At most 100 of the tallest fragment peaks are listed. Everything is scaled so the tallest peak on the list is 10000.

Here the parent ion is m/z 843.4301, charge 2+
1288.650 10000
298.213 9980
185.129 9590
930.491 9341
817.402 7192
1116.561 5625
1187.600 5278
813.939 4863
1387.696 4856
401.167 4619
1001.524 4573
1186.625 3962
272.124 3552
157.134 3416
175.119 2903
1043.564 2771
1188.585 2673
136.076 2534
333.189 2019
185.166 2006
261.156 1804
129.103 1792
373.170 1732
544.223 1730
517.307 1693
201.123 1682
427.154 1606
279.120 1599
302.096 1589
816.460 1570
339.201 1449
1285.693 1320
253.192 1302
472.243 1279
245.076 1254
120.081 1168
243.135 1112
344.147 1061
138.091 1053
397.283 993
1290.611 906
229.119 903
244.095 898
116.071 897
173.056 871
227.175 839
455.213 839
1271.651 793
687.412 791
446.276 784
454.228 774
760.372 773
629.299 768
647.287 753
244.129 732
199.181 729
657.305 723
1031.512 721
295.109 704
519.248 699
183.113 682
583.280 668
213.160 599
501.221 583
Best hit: unknown
Measured neutral mass: 1684.846 Da

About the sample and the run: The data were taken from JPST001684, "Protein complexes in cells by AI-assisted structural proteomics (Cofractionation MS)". Taxon: Bacillus subtilis subsp. subtilis str. 168. Proteolysis was carried out with trypsin. The instrument in this experiment was Q Exactive.